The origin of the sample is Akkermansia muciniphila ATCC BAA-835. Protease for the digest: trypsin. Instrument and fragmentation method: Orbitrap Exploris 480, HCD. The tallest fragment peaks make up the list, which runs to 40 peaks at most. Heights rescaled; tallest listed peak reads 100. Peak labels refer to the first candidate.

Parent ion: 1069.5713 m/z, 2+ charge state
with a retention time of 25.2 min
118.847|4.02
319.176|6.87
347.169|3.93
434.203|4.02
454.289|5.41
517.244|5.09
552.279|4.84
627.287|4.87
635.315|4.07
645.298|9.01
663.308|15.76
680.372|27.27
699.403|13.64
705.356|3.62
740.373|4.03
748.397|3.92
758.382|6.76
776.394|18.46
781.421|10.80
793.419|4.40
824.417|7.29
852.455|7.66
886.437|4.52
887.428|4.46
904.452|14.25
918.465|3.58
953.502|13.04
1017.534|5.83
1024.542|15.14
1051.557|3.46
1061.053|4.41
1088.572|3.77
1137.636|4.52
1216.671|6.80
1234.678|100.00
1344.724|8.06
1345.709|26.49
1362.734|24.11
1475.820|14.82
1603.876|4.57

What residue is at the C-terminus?
Lysine (K)

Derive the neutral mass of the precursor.
2137.128 Da, where the mass equals 2 times (m/z − 1.00728).

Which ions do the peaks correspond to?
680.37 is y6+, 781.42 is y7+ +T, 852.46 is y8+ +A, 953.50 is y9+ +T, 1024.54 is y10+ +A, 1234.68 is y12+ +PI, 1362.73 is y13+ +Q, 1475.82 is y14+ +I, 1603.88 is y15+ +Q, 347.17 is b4+, 434.20 is b5+ +S, 663.31 is b7+ +TQ, 776.39 is b8+ +I, 904.45 is b9+ +Q, 1216.67 is y12-H2O+, 1344.72 is y13-H2O+, 1345.71 is y13-NH3+, 517.24 is b6-H2O+, 645.30 is b7-H2O+, 758.38 is b8-H2O+, 886.44 is b9-H2O+, 887.43 is b9-NH3+, 319.18 is a4+, 635.32 is a7+, 748.40 is a8+, 1061.05 is prec-NH3++

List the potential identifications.
1. AAGFSTQIQPIATATPEHVAK, 0.99

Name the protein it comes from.
Phosphoribosylformylglycinamidine synthase (Amuc_0535, B2UP03), residues 24 to 44.

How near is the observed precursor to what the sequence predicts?
Referenced to the computed m/z of 1069.5657, the error is +5.3 ppm.